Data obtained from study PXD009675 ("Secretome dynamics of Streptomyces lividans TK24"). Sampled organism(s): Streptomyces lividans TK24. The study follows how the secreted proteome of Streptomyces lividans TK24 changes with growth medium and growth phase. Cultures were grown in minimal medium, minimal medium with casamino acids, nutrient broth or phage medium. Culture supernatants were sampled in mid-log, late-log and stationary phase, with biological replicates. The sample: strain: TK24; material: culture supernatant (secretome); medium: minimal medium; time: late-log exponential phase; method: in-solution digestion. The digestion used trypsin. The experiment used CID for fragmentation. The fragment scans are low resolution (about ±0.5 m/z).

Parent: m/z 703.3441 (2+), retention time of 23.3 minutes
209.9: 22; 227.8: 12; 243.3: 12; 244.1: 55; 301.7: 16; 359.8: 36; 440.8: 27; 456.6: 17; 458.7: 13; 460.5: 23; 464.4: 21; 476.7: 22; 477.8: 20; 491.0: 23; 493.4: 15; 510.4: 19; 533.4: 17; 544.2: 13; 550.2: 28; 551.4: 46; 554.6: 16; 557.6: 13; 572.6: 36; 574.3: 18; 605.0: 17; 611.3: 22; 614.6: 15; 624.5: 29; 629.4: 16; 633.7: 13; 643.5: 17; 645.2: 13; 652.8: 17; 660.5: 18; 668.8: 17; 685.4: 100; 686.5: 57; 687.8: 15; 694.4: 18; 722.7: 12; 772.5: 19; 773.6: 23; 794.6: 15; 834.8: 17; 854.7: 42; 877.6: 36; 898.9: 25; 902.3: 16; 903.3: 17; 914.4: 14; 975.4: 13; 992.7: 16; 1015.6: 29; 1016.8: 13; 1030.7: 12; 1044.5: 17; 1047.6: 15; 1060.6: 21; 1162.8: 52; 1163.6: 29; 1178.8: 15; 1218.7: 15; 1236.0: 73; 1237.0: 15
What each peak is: {"244.1": "y2", "773.6": "y7", "1015.6": "y9", "1178.8": "y10", "1236.0": "y11", "633.7": "b6", "877.6": "b8", "1047.6": "b10", "1162.8": "b11", "1163.6": "b11 isotope", "1237.0": "y11 isotope"}
Possible identities:
* AVGYLEEDGIDPK, probability 0.99
Molecular formula: C62H96N14O23 | Mass error: -2.6 ppm | Share of listed intensity explained: 24% | Cleavages seen: 7 of 12 | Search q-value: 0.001 | Neutral mass: 1404.674 Da